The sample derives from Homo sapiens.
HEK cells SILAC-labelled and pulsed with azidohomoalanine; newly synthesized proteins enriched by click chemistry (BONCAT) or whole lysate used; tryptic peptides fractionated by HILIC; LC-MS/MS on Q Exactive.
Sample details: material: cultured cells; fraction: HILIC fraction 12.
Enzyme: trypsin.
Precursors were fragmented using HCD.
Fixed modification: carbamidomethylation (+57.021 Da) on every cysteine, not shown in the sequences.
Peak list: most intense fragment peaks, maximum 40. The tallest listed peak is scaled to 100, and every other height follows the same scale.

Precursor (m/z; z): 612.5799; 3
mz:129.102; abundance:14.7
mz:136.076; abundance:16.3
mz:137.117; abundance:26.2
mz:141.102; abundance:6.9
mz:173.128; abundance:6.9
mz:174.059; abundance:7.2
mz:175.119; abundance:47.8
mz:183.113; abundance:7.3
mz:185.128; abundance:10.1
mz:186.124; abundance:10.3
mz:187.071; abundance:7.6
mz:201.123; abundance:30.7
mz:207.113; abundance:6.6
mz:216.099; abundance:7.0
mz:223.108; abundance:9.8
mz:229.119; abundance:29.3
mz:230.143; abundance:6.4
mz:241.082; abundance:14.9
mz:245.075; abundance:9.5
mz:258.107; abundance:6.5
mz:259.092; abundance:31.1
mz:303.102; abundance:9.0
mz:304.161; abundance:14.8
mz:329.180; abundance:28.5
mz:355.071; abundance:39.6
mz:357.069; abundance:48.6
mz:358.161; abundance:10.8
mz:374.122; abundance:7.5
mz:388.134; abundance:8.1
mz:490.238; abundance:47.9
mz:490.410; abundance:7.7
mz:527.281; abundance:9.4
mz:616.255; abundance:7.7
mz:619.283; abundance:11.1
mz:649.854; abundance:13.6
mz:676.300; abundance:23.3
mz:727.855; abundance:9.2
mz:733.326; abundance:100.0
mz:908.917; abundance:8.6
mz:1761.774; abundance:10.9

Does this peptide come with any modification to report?
No, none.

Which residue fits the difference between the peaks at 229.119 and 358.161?
Gap: 129.042 | Match: glutamate (E) | Residue mass: 129.043

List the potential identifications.
1. LDEEEEDNEGGEWER: almost certain, 99%

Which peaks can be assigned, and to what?
175.119 = y1; 304.161 = y2; 490.238 = y3; 619.283 = y4; 676.300 = y5; 733.326 = y6; 229.119 = b2; 358.161 = b3; 201.123 = a2; 187.071 = internal EG; 241.082 = internal EE-H2O; 245.075 = internal DE; 259.092 = internal EE; 374.122 = internal DEE; 388.134 = internal EEE

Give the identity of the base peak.
Peak m/z 733.326 -> y6: the last 6 residues (GGEWER), charge 1+.

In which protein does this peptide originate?
Eukaryotic translation initiation factor 3 subunit C (EIF3C, Q99613), residues 289 to 303.